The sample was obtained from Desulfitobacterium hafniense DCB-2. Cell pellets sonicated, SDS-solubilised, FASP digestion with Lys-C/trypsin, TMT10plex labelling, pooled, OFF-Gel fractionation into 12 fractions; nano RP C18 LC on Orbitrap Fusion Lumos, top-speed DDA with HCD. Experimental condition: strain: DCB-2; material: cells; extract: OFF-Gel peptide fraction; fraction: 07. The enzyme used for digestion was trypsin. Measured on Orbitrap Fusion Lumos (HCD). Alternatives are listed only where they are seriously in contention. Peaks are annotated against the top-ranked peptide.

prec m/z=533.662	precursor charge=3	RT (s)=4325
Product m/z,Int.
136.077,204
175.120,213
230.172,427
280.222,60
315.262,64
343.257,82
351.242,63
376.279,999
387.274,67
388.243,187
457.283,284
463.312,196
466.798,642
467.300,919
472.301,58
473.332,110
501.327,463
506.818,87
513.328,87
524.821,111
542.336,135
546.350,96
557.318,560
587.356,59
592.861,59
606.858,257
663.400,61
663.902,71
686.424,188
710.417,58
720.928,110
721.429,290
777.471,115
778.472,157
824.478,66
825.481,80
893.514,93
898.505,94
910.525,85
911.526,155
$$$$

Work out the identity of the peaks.
175.12 y1 +R
387.27 y3 +LV
587.36 y5 +AE
686.42 y6 +V
898.51 y8 +PD
351.24 b2^2 +(tmt)-K(tmt)N
457.28 b4^2 +PD
506.82 b5^2 +V
542.34 b6^2 +A
606.86 b7^2 +E
663.40 b8^2 +L
230.17 cleaved tag
663.90 b8^2 isotope

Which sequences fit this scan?
(tmt)-K(tmt)NPDVAELVR [near certain]

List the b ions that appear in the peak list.
b2, b4, b5, b6, b7 and b8.

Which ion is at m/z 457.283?
Peak at m/z 457.283, assigned b4^2: the first 4 residues (KNPD), charge 2+.

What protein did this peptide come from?
Argininosuccinate lyase (argH, B8FWX3), residues 283 to 292.